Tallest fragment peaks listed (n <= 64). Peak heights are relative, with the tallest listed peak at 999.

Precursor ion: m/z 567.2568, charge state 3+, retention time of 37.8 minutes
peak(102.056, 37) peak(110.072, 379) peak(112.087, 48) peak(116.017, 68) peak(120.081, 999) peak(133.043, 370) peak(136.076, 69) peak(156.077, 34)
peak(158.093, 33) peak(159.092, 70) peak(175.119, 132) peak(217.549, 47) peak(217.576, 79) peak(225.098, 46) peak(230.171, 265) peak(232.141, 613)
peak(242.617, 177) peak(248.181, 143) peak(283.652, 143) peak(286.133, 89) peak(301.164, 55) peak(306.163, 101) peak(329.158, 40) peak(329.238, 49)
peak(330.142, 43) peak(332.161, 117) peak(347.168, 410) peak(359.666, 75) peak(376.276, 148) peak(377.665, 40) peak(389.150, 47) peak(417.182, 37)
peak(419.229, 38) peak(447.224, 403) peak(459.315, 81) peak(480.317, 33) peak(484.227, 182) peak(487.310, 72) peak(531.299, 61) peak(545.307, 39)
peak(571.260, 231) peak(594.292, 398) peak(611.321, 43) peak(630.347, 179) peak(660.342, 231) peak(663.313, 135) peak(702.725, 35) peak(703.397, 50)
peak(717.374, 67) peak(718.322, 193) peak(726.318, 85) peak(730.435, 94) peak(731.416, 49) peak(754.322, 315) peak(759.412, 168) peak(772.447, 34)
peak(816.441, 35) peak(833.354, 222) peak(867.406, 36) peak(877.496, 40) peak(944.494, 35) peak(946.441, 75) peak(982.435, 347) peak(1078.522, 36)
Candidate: (+229.16)-GC(+57.02)FC(+57.02)LDFSHN(+0.98)GR (confident)
Formula: C69[13C]4H107N20[15N]O22S2
Error: +2.4 ppm
Share of listed intensity explained: 69%
Bonds covered: 10 of 11
Precursor neutral mass: 1698.749 Da
Order not shown by the fragments: G1-C2
Peak labels:
120.081,imm. F
232.141,y2
347.168,y3
447.224,b2
594.292,b3
110.072,imm. H
133.043,imm. C(cam)
982.435,b6
754.322,b4
230.171,intact tag
571.260,y5
833.354,y7
718.322,y6
484.227,y4
242.617,y4(2+)
175.119,y1
286.133,y5(2+)
946.441,y8
359.666,y6(2+)
112.087,imm. R-NH3
389.150,internal C(+57.02)LD
225.098,internal SH
330.142,y3-NH3
329.158,y3-H2O
419.229,a2
417.182,y7(2+)
867.406,b5
158.093,y1-NH3

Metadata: The sample derives from Rattus norvegicus. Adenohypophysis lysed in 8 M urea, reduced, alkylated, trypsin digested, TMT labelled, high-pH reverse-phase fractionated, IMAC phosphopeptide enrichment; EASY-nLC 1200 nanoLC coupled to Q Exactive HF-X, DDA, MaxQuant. Experimental condition: material: adenohypophysis; multiplexed conditions: negative control and GnRH (gonadorelin) treated. The proteins underwent trypsin digestion. Fragmented using HCD.